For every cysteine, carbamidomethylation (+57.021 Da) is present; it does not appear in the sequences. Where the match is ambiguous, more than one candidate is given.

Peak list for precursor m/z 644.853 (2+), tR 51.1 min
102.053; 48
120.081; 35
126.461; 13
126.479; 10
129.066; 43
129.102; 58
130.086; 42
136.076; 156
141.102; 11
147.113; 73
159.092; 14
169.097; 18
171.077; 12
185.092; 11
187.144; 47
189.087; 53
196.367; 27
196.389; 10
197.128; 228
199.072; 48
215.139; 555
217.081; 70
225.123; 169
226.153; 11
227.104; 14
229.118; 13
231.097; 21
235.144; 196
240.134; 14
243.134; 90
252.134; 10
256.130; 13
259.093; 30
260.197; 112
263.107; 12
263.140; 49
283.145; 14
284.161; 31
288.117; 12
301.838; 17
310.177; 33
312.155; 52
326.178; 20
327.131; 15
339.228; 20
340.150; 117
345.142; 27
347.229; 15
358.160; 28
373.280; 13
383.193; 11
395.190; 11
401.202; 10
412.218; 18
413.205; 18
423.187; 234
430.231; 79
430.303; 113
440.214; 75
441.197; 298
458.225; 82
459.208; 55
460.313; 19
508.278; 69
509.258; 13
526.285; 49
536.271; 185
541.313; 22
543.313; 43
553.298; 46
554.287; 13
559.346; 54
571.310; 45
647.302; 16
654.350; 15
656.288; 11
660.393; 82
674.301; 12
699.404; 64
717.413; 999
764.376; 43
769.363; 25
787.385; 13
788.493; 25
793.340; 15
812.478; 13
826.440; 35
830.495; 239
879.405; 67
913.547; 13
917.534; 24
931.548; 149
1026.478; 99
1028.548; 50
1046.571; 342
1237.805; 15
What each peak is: 129.10 = y1-H2O; 130.09 = y1-NH3; 147.11 = y1; 189.09 = internal DT-CO; 199.07 = internal DT-H2O; 215.14 = a2; 217.08 = internal DT; 225.12 = b2-H2O; 229.12 = internal ID; 231.10 = internal TE; 243.13 = b2; 260.20 = y2; 288.12 = internal GTE; 340.15 = b3-H2O; 345.14 = internal GTEG; 358.16 = b3; 373.28 = y3; 401.20 = internal IGTE; 430.30 = y4; 441.20 = b4-H2O; 459.21 = b4; 554.29 = b5-H2O; 559.35 = y5; 660.39 = y6; 699.40 = y7-H2O; 717.41 = y7; 830.50 = y8; 931.55 = y9; 1046.57 = y10
Peptide matches: {"EIDTIGTEGIIK": "near certain, 99%"}
Calculated mass: 1287.6922 Da
Explained intensity: 59%
Cleavages seen: 10 of 11
Protein: agmatinase (SMACR_04037, A0A8S8ZX87)
Residues: 278-289
Taxon: Sordaria macrospora
Measured neutral mass: 1287.691 Da
Residues whose order the peaks leave open: E1-I2

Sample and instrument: Sample organism: Sordaria macrospora. Sample conditions: strain: R19027 (wild type); genotype: wild type; genome: PRJNA391581; material: mycelium; time: 7 days; medium: BMM liquid medium; method: trypsin digestion, pH 8. Digestion: trypsin.